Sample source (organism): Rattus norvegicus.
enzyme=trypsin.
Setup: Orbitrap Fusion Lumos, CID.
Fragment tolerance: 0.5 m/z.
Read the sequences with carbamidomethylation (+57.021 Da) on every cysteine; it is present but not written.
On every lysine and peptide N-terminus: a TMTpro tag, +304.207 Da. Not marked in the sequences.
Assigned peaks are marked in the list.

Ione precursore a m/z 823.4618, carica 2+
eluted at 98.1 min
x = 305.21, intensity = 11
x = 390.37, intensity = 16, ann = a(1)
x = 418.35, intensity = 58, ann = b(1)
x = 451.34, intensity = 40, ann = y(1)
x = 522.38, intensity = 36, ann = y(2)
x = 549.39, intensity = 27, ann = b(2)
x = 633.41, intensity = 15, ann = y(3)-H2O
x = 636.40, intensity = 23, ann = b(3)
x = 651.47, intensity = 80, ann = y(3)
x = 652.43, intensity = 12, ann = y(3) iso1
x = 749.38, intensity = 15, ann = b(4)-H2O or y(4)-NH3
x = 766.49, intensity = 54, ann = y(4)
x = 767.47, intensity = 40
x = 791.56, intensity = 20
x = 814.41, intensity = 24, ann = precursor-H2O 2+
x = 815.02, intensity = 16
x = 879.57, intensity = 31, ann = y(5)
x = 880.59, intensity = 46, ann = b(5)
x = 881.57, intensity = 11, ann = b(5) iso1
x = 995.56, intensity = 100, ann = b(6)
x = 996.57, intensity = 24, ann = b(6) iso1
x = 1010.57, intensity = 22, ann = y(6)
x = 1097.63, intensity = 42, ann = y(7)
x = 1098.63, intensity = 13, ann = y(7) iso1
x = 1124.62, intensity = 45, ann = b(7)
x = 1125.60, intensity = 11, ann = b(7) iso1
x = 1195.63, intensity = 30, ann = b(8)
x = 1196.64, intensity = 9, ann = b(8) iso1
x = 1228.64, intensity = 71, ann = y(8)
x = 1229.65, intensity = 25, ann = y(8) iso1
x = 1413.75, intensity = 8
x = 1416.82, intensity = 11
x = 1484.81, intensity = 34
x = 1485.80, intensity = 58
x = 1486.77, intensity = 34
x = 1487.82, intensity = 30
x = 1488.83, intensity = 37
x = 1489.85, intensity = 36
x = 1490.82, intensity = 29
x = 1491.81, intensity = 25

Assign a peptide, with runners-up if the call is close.
IMSMIDEAK
Match probability: 99%
Alternatives: none

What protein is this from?
Apolipoprotein A-I (Apoa1, P04639), residues 246 to 254.